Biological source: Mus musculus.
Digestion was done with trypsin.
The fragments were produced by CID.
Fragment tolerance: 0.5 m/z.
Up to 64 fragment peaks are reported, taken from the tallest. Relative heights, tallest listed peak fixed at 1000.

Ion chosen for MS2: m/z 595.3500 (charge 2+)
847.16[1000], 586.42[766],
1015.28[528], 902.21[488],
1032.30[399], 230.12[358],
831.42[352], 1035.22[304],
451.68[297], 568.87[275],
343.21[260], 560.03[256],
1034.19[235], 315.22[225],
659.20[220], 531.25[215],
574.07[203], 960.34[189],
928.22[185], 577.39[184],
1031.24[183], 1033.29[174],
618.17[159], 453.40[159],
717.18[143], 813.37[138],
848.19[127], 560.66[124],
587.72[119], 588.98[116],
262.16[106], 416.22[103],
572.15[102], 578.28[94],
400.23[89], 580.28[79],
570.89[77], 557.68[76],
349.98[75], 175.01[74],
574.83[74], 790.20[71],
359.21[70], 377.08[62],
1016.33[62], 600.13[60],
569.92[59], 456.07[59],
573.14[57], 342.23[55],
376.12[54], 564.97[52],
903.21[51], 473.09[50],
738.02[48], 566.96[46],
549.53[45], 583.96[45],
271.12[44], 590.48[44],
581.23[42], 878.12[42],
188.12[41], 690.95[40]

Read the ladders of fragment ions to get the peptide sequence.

Precursor at m/z 595.3500 and 2+, hence neutral mass 1188.685 Da.

With water plus a proton (19.018) as the starting point, the y ladder from the C-terminus reads:
y1 175.01: +155.99 = R
y3 359.21: +184.20 = perhaps A + L/I, or P + S (order unknown)
y4 473.09: +113.88 = N
y5 572.15: +99.06 = V
y6 659.20: +87.05 = S
y7 790.20: +131.00 = M
y8 847.16: +56.96 = G
Step from the final y ion to the whole peptide (MH+): 342.53 = L/I with the terminal +229.16

From the N-terminus, the b series, with one proton (1.007) as its origin:
b1 343.21: +342.20 = L/I with the terminal +229.16
b2 400.23: +57.02 = G
b3 531.25: +131.02 = M
b4 618.17: +86.92 = S
b5 717.18: +99.01 = V
b6 831.42: +114.24 = N
b7 902.21: +70.79 = A
b8 1015.28: +113.07 = L/I
Interval from the last b ion to the full peptide (MH+ less H2O): 156.40 = R

The matched sequence, [+229.1629]-IGMSVNALR, has a theoretical mass of 1188.685 Da. Note that the steps do not separate L from I.

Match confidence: 99%
Annotated peaks:
y1: 175.01
y2-NH3: 271.12
a1: 315.22
b1: 343.21
y3: 359.21
b2: 400.23
y4-NH3: 456.07
y4: 473.09
b3: 531.25
y5: 572.15
parent-H2O²⁺: 586.42
b4-H2O: 600.13
b4: 618.17
y6: 659.20
b5: 717.18
y7: 790.20
b6-H2O: 813.37
b6: 831.42
y8: 847.16
y8 isotope: 848.19
b7: 902.21
b7 isotope: 903.21
b8: 1015.28
b8 isotope: 1016.33